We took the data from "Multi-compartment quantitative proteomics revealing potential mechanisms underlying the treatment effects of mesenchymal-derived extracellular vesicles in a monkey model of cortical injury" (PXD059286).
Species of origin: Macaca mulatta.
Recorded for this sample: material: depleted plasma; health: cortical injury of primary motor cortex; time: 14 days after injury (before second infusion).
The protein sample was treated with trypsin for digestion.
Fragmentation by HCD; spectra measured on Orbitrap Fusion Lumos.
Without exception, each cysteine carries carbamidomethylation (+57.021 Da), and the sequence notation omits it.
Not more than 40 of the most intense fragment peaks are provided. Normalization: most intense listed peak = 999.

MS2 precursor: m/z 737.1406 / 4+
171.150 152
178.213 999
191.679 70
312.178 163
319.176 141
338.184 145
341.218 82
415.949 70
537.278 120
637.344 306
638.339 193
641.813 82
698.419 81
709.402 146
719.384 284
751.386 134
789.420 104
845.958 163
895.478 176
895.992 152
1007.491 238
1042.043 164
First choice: VLQIEKEGAIHTEELVYELNPLDHR
How sure: fairly confident
Other candidates: -
Monoisotopic mass: 2944.5294 Da | Mass error: +1.3 ppm | Explained intensity: 26% | Backbone bonds with an ion: 6 of 24 | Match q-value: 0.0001 | Observed mass: 2944.533 Da
Annotated peaks:
mz,ion
312.178,y2
319.176,y5(2+)
341.218,b3
637.344,y5
751.386,y6
789.420,b14(2+)
845.958,b15(2+)